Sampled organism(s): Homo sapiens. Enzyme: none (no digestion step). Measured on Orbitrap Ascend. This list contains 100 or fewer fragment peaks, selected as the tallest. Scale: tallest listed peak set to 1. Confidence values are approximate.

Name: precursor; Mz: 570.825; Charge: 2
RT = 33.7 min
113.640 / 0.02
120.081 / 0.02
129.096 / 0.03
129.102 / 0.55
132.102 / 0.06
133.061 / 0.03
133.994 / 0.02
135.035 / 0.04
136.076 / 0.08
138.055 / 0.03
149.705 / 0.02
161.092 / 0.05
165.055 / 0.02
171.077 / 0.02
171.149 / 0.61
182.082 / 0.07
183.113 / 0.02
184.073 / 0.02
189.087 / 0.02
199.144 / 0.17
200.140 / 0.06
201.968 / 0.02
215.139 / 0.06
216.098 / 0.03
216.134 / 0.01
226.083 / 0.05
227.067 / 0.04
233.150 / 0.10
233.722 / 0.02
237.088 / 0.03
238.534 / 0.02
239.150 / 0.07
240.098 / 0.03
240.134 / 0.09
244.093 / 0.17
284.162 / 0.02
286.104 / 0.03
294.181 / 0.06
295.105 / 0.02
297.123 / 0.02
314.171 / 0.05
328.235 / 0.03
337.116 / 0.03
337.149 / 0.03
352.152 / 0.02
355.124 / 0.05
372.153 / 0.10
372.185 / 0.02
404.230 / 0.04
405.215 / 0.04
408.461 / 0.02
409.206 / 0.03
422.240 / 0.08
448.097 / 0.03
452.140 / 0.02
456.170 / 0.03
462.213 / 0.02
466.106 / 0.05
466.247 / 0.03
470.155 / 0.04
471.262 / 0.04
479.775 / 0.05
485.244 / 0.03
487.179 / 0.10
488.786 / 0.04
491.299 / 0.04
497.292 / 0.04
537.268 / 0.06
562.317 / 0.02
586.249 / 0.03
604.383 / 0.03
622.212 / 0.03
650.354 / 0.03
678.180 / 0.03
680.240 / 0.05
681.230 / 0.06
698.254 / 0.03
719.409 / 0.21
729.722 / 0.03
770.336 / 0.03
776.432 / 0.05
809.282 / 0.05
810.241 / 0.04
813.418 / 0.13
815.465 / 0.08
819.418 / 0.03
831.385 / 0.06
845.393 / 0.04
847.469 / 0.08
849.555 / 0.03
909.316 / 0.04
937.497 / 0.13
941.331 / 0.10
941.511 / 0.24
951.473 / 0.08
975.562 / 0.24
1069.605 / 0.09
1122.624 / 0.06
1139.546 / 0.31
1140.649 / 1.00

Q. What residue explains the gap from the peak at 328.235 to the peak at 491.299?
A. It works out to 163.064, which fits tyrosine (Y) (residue mass 163.063).

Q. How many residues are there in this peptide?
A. 9 residues long.

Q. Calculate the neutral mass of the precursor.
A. 1139.635 Da; that is (m/z − 1.00728) times 2.

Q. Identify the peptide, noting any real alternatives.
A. AKKYIDQKF
Match confidence: confident, 99%

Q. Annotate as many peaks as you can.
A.
- y2 +KF, 294.181
- y3 +Q, 422.240
- y4 +D, 537.268
- y5 +I, 650.354
- y6 +Y, 813.418
- y7 +K, 941.511
- y7^2+, 471.262
- y8 +K, 1069.605
- b2 +AK, 200.140
- b3 +K, 328.235
- b4 +Y, 491.299
- b5 +I, 604.383
- b6 +D, 719.409
- b7 +Q, 847.469
- b8 +K, 975.562
- y3-18, 404.230
- y3-17, 405.215
- b2-17, 183.113
- b8-17^2+, 479.775
- precursor-17^2+, 562.317
- precursor, 1140.649
- immonium F, 120.081
- immonium Y, 136.076

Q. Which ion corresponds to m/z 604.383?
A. m/z 604.383 corresponds to b5, i.e. the first 5 residues (AKKYI), charge 1+.

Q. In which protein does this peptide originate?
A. Serine/threonine-protein phosphatase 2A 56 kDa regulatory subunit delta isoform (PPP2R5D, Q14738), residues 231 to 239; it is shared, with other genes numbering 2.